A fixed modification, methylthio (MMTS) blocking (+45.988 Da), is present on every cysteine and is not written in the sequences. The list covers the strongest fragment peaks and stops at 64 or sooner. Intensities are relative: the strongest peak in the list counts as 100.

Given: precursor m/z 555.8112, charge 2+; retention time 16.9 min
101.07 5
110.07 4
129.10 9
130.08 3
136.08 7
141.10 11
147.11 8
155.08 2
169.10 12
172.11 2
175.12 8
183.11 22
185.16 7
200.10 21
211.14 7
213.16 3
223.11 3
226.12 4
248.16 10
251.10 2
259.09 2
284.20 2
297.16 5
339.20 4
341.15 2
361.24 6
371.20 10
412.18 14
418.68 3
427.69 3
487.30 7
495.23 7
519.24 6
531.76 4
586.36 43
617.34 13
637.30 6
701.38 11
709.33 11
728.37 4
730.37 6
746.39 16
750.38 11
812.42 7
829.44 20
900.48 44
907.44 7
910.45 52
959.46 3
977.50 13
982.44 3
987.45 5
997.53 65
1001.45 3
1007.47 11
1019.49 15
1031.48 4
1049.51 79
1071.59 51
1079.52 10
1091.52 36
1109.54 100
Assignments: 997.53: y9, 900.48: y8, 586.36: y5, 829.44: y7, 412.18: int(PAQD), 701.38: y6, 750.38: b7, 248.16: y2, 129.10: y1-H2O, 147.11: y1, 211.14: b2, 812.42: y7-NH3, 637.30: int(PAQDPQ), 361.24: y3, 297.16: int(PAQ), 101.07: immonium Q, 339.20: int(PQI), 341.15: int(QDP)
Sequences that fit:
  LPAQDPQITK, probability 99%
Monoisotopic mass: 1109.6081 Da
Precursor mass error: -0.2 ppm
Share of listed intensity explained: 32%
Cleavages seen: 8 of 9
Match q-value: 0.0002
Observed mass: 1109.608 Da
Order not fixed by the main ion series: P6-Q7

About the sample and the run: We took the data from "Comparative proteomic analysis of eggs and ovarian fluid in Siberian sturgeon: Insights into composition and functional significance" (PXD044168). The sample comes from Acipenser baerii. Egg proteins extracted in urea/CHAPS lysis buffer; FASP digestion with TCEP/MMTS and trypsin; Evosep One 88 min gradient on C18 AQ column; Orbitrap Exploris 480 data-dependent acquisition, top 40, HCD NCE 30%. The peptides result from digestion with trypsin. For these measurements the instrument was Orbitrap Exploris 480.